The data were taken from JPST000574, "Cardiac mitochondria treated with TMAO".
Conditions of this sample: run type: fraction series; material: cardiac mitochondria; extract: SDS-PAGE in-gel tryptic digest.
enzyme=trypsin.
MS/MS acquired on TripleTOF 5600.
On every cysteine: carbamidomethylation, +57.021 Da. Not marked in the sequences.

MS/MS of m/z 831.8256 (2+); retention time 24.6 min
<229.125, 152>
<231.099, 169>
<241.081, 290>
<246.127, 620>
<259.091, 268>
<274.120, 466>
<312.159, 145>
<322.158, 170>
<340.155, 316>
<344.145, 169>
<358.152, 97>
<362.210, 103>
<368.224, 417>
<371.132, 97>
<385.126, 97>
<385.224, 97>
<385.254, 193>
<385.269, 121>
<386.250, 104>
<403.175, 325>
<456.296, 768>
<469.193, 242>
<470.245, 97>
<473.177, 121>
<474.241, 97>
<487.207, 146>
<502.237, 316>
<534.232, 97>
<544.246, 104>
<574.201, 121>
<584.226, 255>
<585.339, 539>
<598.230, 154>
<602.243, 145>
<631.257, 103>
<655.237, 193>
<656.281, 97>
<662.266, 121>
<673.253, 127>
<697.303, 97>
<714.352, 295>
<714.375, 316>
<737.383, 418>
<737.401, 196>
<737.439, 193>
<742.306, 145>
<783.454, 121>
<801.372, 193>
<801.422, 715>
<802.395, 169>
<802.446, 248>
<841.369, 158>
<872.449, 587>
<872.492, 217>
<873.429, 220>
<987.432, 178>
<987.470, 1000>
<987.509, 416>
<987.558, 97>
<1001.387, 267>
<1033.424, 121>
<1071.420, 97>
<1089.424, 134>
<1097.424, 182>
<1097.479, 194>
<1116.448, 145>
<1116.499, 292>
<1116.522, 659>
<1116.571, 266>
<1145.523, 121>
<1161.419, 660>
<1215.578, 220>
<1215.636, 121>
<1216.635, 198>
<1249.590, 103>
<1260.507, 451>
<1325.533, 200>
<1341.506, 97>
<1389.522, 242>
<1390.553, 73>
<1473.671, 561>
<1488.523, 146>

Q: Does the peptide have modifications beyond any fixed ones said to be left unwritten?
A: Yes; oxidation on M10 and oxidation on M12.

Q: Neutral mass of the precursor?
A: Applying (m/z − 1.00728) × 2 yields 1661.637 Da.

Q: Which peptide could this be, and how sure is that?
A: CIEVCCGSVM(+15.99)EM(+15.99)R
Match probability: 0.99

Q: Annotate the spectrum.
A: 246.13 (a2), 274.12 (b2), 322.16 (y2), 474.24 (a4), 502.24 (b4), 534.23 (y4-CH4SO), 598.23 (y4), 662.27 (b5), 697.30 (y5), 841.37 (y7), 1001.39 (y8), 1097.42 (y9-CH4SO), 1161.42 (y9), 1260.51 (y10), 1325.53 (y11-CH4SO), 1341.51 (b11), 1389.52 (y11), 1488.52 (b12)